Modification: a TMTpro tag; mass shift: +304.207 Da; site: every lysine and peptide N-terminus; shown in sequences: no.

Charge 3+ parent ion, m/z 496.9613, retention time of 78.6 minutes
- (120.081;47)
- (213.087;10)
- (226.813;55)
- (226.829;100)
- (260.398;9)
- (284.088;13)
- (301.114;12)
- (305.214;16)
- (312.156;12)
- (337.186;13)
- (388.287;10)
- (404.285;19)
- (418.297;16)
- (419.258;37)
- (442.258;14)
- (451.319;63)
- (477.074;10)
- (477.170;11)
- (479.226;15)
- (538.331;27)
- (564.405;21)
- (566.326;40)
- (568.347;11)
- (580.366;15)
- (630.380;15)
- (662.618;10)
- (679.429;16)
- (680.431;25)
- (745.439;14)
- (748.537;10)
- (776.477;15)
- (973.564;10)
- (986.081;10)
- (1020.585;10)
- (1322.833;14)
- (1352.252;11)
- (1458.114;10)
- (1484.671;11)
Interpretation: NFFPDIK (high)
Modifications: only the fixed ones | Elemental formula: C59[13C]14H111N11[15N]4O17 | Monoisotopic mass: 1487.8633 Da | Share of listed intensity explained: 36% | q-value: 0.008 | Species: Bdellovibrio bacteriovorus
Marked peaks: 120.08 [F immonium]; 305.21 [cleaved tag]; 419.26 [b1]; 451.32 [y1]; 538.33 [a2]; 564.41 [y2]; 566.33 [b2]; 679.43 [y3]; 776.48 [y4]

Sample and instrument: The sample comes from Bdellovibrio bacteriovorus HD100. The sample: strain: HD100 and K-12 MG1655; material: cell pellet; genotype: wild type; medium: Ca/HEPES buffer. Peptides were produced with trypsin as the protease. The experiment used Orbitrap Fusion Lumos as its mass spectrometer.